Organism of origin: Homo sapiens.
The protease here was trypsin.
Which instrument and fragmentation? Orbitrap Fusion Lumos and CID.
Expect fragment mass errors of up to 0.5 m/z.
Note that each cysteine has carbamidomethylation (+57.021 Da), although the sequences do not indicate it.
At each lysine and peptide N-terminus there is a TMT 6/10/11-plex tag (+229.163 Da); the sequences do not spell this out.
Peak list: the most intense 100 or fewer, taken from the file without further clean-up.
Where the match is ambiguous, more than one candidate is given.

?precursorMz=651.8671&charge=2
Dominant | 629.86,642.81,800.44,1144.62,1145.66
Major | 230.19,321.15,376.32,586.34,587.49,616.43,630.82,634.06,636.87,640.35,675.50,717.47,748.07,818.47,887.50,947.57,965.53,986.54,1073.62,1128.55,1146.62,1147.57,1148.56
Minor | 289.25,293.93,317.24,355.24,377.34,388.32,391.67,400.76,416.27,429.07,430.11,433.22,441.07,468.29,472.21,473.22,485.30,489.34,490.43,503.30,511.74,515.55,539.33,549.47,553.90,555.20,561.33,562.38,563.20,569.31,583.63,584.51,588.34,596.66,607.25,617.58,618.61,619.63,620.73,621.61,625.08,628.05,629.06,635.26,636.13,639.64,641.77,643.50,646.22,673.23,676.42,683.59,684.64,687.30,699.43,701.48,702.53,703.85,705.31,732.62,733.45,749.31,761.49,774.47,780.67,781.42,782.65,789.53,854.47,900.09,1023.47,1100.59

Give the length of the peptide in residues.
9 residues long.

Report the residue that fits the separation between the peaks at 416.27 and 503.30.
The peaks are 87.03 apart, matching serine (S) with residue mass 87.03.

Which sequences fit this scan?
1. SVSLTTFYR - 0.99

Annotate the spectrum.
586.34  y4
687.30  y5
800.44  y6
400.76  y6^2+
887.50  y7
986.54  y8
317.24  b1
416.27  b2
503.30  b3
616.43  b4
717.47  b5
818.47  b6
965.53  b7
1128.55  b8
321.15  y2-NH3
569.31  y4-NH3
699.43  b5-H2O
947.57  b7-H2O
289.25  a1
388.32  a2
1100.59  a8
485.30  y3 or b3-H2O
642.81  precursor-H2O^2+

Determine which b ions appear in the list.
b1, b2, b3, b4, b5, b6, b7 and b8.